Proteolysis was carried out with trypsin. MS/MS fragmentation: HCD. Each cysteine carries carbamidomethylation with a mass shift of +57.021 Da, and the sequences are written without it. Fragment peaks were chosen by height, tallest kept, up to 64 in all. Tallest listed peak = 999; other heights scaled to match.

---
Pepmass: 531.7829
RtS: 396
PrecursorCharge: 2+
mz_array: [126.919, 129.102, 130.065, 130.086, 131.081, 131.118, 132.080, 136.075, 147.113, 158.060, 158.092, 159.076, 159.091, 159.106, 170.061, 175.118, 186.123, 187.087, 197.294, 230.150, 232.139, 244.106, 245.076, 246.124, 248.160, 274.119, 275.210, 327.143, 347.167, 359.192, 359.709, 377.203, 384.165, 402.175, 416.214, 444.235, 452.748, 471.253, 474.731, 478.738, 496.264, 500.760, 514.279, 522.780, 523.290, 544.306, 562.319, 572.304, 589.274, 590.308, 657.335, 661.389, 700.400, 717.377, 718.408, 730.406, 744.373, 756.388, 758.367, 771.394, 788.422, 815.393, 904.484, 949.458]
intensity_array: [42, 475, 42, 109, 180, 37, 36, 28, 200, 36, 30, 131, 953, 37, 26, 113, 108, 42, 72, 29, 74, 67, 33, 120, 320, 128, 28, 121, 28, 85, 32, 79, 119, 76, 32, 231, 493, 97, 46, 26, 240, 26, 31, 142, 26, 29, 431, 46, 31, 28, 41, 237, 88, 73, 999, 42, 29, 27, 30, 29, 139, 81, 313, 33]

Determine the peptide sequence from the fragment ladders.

Precursor m/z 531.7829, charge 2+, neutral mass 1061.551 Da.

Start at 19.018 (water plus a proton) and follow the y series from the C-terminus:
y1 147.113: +128.095 = K
y2 248.160: +101.047 = T
y3 377.203: +129.043 = E
y5 562.319: +185.116 = possibly G + K
y6 661.389: +99.070 = V
y7 718.408: +57.019 = G
y8 904.484: +186.076 = W
Step from the final y ion to the whole peptide (MH+): 158.07 = possibly A + S, or G + T

b series, reading in from the N-terminus, initial value a proton (1.007):
b2 159.076: +158.069 = possibly A + S, or G + T
b4 402.175: +243.099 = possibly D + Q, or E + N, or G + W

Partial sequence: [gap 158.069]WGV[gap 185.116]ETK.

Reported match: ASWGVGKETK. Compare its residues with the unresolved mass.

158.069 = AS (calculated 158.069)
185.116 = GK (calculated 185.116)
Calculated mass 1061.551 Da; observed 1061.551 Da.

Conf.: secure, 99%
Interpreted peaks: 129.102: y_1-H2O, 130.086: y_1-NH3, 131.081: a_2, 147.113: y_1, 159.076: b_2, 159.091: imm(W), 186.123: int. GK, 230.150: y_2-H2O, 244.106: int. WG, 246.124: int. SW-CO, 248.160: y_2, 274.119: int. SW, 327.143: b_3-H2O, 359.192: y_3-H2O, 359.709: y_7^2, 377.203: y_3, 384.165: b_4-H2O, 402.175: b_4, 416.214: int. GKET, 444.235: y_8-NH3^2, 452.748: y_8^2, 496.264: y_9^2, 522.780: parent-H2O^2, 544.306: y_5-H2O, 562.319: y_5, 661.389: y_6, 700.400: y_7-H2O, 718.408: y_7, 904.484: y_8